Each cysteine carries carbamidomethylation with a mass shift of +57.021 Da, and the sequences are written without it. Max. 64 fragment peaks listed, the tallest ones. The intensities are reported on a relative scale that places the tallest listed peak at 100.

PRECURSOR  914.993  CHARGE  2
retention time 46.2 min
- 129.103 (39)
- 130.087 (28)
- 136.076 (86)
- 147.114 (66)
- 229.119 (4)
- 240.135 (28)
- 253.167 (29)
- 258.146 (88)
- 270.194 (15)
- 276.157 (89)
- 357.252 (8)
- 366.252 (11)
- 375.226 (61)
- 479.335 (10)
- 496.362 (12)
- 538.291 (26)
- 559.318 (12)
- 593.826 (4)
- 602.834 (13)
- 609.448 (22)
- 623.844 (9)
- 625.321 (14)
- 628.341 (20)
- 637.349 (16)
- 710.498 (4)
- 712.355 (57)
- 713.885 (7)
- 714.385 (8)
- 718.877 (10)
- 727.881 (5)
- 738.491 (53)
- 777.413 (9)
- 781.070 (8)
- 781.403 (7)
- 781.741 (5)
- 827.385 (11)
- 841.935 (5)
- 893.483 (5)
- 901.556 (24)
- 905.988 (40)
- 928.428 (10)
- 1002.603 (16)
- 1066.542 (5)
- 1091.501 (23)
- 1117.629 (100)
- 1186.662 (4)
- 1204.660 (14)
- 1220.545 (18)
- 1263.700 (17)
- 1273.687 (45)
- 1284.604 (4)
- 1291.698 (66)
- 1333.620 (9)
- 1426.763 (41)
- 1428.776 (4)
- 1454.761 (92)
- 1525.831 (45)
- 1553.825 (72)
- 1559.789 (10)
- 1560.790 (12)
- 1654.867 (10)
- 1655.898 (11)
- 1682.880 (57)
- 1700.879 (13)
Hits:
  IRLLLEYTDSSYVEK 99%
Calculated monoisotopic mass: 1827.9618 Da; Explained intensity: 92%; Protein: Glutathione S-transferase Mu 5 (GSTM5, P46439); Protein positions: 17-31; Taxon: Homo sapiens; Precursor neutral mass: 1827.971 Da; Residues whose order the peaks leave open: I1-R2
Peaks accounted for:
| m/z | ion |
|---|---|
| 129.103 | y1-H2O |
| 130.087 | y1-NH3 |
| 136.076 | imm. Y |
| 147.114 | y1 |
| 229.119 | internal-VE |
| 253.167 | b2-NH3 |
| 258.146 | y2-H2O |
| 270.194 | b2 |
| 276.157 | y2 |
| 366.252 | b3-NH3 |
| 375.226 | y3 |
| 479.335 | b4-NH3 |
| 496.362 | b4 |
| 538.291 | y4 |
| 559.318 | b9^2 |
| 593.826 | b10-H2O^2 |
| 602.834 | b10^2 |
| 609.448 | b5 |
| 625.321 | y5 |
| 637.349 | b11-H2O^2 |
| 710.498 | a6 |
| 712.355 | y6 |
| 718.877 | b12-H2O^2 |
| 727.881 | b12^2 |
| 738.491 | b6 |
| 777.413 | b13^2 |
| 827.385 | y7 |
| 841.935 | b14^2 |
| 901.556 | b7 |
| 905.988 | p-H2O^2 |
| 928.428 | y8 |
| 1002.603 | b8 |
| 1091.501 | y9 |
| 1117.629 | b9 |
| 1186.662 | b10-H2O |
| 1204.660 | b10 |
| 1220.545 | y10 |
| 1263.700 | a11 |
| 1273.687 | b11-H2O |
| 1291.698 | b11 |
| 1333.620 | y11 |
| 1426.763 | a12 |
| 1454.761 | b12 |
| 1525.831 | a13 |
| 1553.825 | b13 |
| 1559.789 | y13 |
| 1560.790 | y13 13C |
| 1654.867 | a14 |
| 1682.880 | b14 |

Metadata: Organism(s): Homo sapiens. Fragmentation mode: HCD.